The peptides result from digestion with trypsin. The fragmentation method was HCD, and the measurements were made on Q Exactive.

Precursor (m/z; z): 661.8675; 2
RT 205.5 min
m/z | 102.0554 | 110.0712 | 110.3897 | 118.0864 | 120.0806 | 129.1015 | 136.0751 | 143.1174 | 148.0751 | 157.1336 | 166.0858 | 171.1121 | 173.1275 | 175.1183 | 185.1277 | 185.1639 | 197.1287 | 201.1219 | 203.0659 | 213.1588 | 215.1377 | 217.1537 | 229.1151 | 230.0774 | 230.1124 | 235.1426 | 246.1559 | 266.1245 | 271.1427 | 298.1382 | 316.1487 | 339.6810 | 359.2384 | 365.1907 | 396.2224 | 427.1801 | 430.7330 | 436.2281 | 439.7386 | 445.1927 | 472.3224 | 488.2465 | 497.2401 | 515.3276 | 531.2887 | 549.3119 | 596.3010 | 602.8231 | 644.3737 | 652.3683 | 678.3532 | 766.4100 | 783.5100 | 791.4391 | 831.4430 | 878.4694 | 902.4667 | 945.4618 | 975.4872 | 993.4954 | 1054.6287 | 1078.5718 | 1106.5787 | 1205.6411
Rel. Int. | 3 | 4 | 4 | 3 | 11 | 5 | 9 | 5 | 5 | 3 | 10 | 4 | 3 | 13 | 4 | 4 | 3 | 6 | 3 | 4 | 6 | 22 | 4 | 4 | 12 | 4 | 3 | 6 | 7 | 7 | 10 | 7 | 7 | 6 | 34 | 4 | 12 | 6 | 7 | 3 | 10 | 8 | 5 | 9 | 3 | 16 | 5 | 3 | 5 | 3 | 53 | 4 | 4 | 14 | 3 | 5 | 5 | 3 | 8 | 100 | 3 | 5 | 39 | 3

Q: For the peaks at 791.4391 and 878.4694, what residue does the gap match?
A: The spacing comes out at 87.0303. That corresponds to serine (S), residue mass 87.0320.

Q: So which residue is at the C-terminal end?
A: Valine, written V.

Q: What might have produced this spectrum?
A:
* HQVALELSDLVV - 99%

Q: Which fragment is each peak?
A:
102.0554 immonium E
110.0712 immonium H
118.0864 y1
143.1174 int. VA-28
157.1336 int. AL-28
171.1121 int. VA
173.1275 int. LS-28
185.1277 int. AL
185.1639 int. LV-28
201.1219 int. LS
203.0659 int. SD
213.1588 int. LV
217.1537 y2
229.1151 int. DL
266.1245 b2
298.1382 int. LSD-18
316.1487 int. LSD
339.6810 b6^2
365.1907 b3
396.2224 b7^2
430.7330 b8-18^2
436.2281 b4
439.7386 b8^2
445.1927 int. ELSD
488.2465 b9-18^2
549.3119 b5
678.3532 b6
791.4391 b7
878.4694 b8
975.4872 b9-18
993.4954 b9
1106.5787 b10
1205.6411 b11

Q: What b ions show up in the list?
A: b2, b3, b4, b5, b6, b7, b8, b9, b10 and b11.

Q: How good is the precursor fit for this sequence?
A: Error in ppm: -2.8 (calculated m/z 661.8694).

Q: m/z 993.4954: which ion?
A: Ion: b9. m/z: 993.4954. Corresponds to the first 9 residues (HQVALELSD), charge 1+.